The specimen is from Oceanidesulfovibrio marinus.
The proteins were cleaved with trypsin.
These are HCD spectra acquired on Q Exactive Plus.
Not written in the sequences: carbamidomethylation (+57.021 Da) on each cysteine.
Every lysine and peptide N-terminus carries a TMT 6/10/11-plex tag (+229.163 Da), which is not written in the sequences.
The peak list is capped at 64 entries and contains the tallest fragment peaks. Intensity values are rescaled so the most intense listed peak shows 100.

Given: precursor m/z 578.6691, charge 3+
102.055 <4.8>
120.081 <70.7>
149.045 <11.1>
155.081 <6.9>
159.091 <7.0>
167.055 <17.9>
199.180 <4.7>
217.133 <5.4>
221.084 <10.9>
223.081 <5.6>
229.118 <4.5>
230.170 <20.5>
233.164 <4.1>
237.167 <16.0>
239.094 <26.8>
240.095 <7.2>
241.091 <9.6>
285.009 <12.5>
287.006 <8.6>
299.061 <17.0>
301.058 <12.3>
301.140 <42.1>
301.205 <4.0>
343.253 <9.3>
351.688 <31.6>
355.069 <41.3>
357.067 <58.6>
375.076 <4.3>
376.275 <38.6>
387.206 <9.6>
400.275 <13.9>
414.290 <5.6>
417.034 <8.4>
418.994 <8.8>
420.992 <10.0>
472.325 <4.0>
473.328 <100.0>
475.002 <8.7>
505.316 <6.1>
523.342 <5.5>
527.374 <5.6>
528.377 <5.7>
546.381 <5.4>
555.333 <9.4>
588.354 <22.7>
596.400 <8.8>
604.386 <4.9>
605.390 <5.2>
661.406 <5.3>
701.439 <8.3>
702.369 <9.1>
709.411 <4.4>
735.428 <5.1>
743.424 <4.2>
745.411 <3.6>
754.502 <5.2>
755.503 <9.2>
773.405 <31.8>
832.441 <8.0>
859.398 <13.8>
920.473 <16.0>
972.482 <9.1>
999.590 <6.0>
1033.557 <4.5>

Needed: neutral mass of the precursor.
Taking the proton mass 1.00728 off the m/z and then multiplying by 3 gives 1732.985 Da.

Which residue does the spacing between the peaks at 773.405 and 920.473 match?
Taking the difference yields 147.068, in agreement with phenylalanine (F), residue mass 147.068.

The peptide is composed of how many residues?
11 residues long.

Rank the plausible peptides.
LPDM(ox)AFIIDPK (prob. 0.99)

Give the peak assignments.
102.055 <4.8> [unknown]
120.081 <70.7> [F immonium]
149.045 <11.1> [unknown]
155.081 <6.9> [unknown]
159.091 <7.0> [unknown]
167.055 <17.9> [unknown]
199.180 <4.7> [unknown]
217.133 <5.4> [unknown]
221.084 <10.9> [unknown]
223.081 <5.6> [unknown]
229.118 <4.5> [unknown]
230.170 <20.5> [intact tag]
233.164 <4.1> [unknown]
237.167 <16.0> [y2^2+]
239.094 <26.8> [unknown]
240.095 <7.2> [unknown]
241.091 <9.6> [unknown]
285.009 <12.5> [unknown]
287.006 <8.6> [unknown]
299.061 <17.0> [unknown]
301.058 <12.3> [unknown]
301.140 <42.1> [unknown]
301.205 <4.0> [unknown]
343.253 <9.3> [b1]
351.688 <31.6> [unknown]
355.069 <41.3> [unknown]
357.067 <58.6> [unknown]
375.076 <4.3> [unknown]
376.275 <38.6> [y1]
387.206 <9.6> [unknown]
400.275 <13.9> [unknown]
414.290 <5.6> [unknown]
417.034 <8.4> [unknown]
418.994 <8.8> [unknown]
420.992 <10.0> [unknown]
472.325 <4.0> [unknown]
473.328 <100.0> [y2]
475.002 <8.7> [unknown]
505.316 <6.1> [unknown]
523.342 <5.5> [unknown]
527.374 <5.6> [unknown]
528.377 <5.7> [unknown]
546.381 <5.4> [unknown]
555.333 <9.4> [b3]
588.354 <22.7> [y3]
596.400 <8.8> [unknown]
604.386 <4.9> [unknown]
605.390 <5.2> [unknown]
661.406 <5.3> [unknown]
701.439 <8.3> [y4]
702.369 <9.1> [b4]
709.411 <4.4> [b5-CH4SO]
735.428 <5.1> [unknown]
743.424 <4.2> [unknown]
745.411 <3.6> [a5]
754.502 <5.2> [unknown]
755.503 <9.2> [unknown]
773.405 <31.8> [b5]
832.441 <8.0> [unknown]
859.398 <13.8> [unknown]
920.473 <16.0> [b6]
972.482 <9.1> [unknown]
999.590 <6.0> [unknown]
1033.557 <4.5> [b7]

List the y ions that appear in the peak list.
y1, y2, y3 and y4.